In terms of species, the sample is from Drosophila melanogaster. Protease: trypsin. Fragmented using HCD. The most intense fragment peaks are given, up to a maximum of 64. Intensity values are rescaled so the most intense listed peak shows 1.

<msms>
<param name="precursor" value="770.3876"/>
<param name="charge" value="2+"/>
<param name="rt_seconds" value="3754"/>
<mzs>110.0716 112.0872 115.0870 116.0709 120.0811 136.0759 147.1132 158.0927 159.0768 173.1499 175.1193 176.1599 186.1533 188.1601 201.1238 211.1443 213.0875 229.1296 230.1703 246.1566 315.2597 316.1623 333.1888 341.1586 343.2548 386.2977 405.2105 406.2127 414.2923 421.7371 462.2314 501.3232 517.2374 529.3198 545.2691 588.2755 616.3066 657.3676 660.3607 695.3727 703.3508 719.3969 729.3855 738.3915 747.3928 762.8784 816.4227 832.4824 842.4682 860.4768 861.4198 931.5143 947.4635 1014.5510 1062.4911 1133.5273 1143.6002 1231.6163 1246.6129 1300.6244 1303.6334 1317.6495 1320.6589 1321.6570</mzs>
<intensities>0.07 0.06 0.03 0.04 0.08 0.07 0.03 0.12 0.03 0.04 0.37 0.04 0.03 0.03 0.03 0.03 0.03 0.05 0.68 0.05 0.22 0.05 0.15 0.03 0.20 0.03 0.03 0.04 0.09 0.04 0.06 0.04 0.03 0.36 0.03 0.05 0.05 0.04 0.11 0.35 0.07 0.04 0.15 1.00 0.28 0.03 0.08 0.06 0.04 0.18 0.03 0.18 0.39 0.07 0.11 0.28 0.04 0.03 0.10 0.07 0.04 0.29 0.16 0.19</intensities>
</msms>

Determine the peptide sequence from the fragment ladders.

Converting the precursor at m/z 770.3876 (2+) to neutral mass gives 1538.761 Da.

y ions in order from the C-terminus, measured from water plus a proton (19.018):
y1 175.1193: +156.1015 = R
y2 246.1566: +71.0373 = A
y3 333.1888: +87.0322 = S
y4 462.2314: +129.0426 = E
Last y -> MH+ (whole peptide): 1077.54 = a gap, left open

Reading from the N-terminal end, the b series starts at a proton (1.007):
b1 343.2548: +342.2475 = L/I with the terminal +229.16
b2 414.2923: +71.0375 = A
b3 529.3198: +115.0275 = D
b4 660.3607: +131.0409 = M
b5 747.3928: +87.0321 = S
b6 860.4768: +113.0840 = L/I
b7 931.5143: +71.0375 = A

Given the precursor mass, the b ion at 931.5143 and the y ion at 462.2314 break bonds that are 147.03 apart: M(+15.99)

Matched to [+229.1629]-IADMSLAM[+15.9949]ESAR, 1538.764 Da calc. Telling L from I takes more than these masses.

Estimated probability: 99%
Ion assignments:
| m/z | ion |
|---|---|
| 175.1193 | y1 |
| 246.1566 | y2 |
| 333.1888 | y3 |
| 462.2314 | y4 |
| 343.2548 | b1 |
| 414.2923 | b2 |
| 529.3198 | b3 |
| 660.3607 | b4 |
| 747.3928 | b5 |
| 860.4768 | b6 |
| 931.5143 | b7 |
| 158.0927 | y1-NH3 |
| 229.1296 | y2-NH3 |
| 316.1623 | y3-NH3 |
| 545.2691 | y5-CH4SO |
| 616.3066 | y6-CH4SO |
| 816.4227 | y8-CH4SO |
| 947.4635 | y9-CH4SO |
| 1062.4911 | y10-CH4SO |
| 1133.5273 | y11-CH4SO |
| 729.3855 | b5-H2O |
| 842.4682 | b6-H2O |
| 1014.5510 | b8-CH4SO |
| 1143.6002 | b9-CH4SO |
| 315.2597 | a1 |
| 386.2977 | a2 |
| 501.3232 | a3 |
| 719.3969 | a5 |
| 832.4824 | a6 |
| 738.3915 | parent-CH4SO++ |
| 112.0872 | immonium R-NH3 |
| 230.1703 | whole tag |